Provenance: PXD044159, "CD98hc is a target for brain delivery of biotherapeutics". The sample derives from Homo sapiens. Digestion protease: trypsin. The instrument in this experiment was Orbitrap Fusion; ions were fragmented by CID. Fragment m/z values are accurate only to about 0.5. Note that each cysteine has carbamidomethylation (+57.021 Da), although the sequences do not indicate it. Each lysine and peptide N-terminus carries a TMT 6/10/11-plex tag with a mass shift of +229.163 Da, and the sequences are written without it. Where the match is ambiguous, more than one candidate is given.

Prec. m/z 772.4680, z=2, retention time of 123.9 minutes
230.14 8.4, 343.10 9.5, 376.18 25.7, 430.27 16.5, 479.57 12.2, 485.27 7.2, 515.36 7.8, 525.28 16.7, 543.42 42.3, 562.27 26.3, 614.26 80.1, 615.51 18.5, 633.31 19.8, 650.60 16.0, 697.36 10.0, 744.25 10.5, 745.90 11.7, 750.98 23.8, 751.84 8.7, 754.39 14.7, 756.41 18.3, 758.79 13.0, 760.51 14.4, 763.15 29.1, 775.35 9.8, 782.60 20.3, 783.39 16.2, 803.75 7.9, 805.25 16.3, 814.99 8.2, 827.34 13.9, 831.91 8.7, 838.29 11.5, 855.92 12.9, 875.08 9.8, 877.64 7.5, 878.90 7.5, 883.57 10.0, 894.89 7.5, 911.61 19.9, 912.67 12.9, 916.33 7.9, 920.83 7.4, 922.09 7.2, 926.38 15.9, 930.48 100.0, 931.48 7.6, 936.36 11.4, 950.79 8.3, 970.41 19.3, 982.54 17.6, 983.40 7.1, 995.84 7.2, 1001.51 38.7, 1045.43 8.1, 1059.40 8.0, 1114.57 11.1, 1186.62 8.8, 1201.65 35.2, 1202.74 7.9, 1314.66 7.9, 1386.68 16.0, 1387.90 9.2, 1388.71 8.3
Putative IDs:
1. LSLAPAEAWK (confidence 99%)
Elemental formula: C67[13C]8H120N14[15N]2O18; Monoisotopic mass: 1542.9176 Da; Mass error: +2.5 ppm; Backbone bonds with an ion: 8 of 9; Organism: Homo sapiens; Measured neutral mass: 1542.921 Da
What each peak is:
230.14 8.4 n/a, 343.10 9.5 b1, 376.18 25.7 y1, 430.27 16.5 b2, 479.57 12.2 n/a, 485.27 7.2 n/a, 515.36 7.8 a3, 525.28 16.7 b3-18, 543.42 42.3 b3, 562.27 26.3 y2, 614.26 80.1 b4, 615.51 18.5 n/a, 633.31 19.8 y3, 650.60 16.0 n/a, 697.36 10.0 n/a, 744.25 10.5 n/a, 745.90 11.7 n/a, 750.98 23.8 n/a, 751.84 8.7 n/a, 754.39 14.7 n/a, 756.41 18.3 n/a, 758.79 13.0 n/a, 760.51 14.4 n/a, 763.15 29.1 n/a, 775.35 9.8 n/a, 782.60 20.3 b6, 783.39 16.2 n/a, 803.75 7.9 n/a, 805.25 16.3 n/a, 814.99 8.2 n/a, 827.34 13.9 n/a, 831.91 8.7 n/a, 838.29 11.5 n/a, 855.92 12.9 n/a, 875.08 9.8 n/a, 877.64 7.5 n/a, 878.90 7.5 n/a, 883.57 10.0 n/a, 894.89 7.5 n/a, 911.61 19.9 b7, 912.67 12.9 b7 13C, 916.33 7.9 n/a, 920.83 7.4 n/a, 922.09 7.2 n/a, 926.38 15.9 n/a, 930.48 100.0 y6, 931.48 7.6 y6 13C, 936.36 11.4 n/a, 950.79 8.3 n/a, 970.41 19.3 n/a, 982.54 17.6 b8, 983.40 7.1 b8 13C, 995.84 7.2 n/a, 1001.51 38.7 y7, 1045.43 8.1 n/a, 1059.40 8.0 n/a, 1114.57 11.1 y8, 1186.62 8.8 n/a, 1201.65 35.2 y9, 1202.74 7.9 y9 13C, 1314.66 7.9 n/a, 1386.68 16.0 n/a, 1387.90 9.2 n/a, 1388.71 8.3 n/a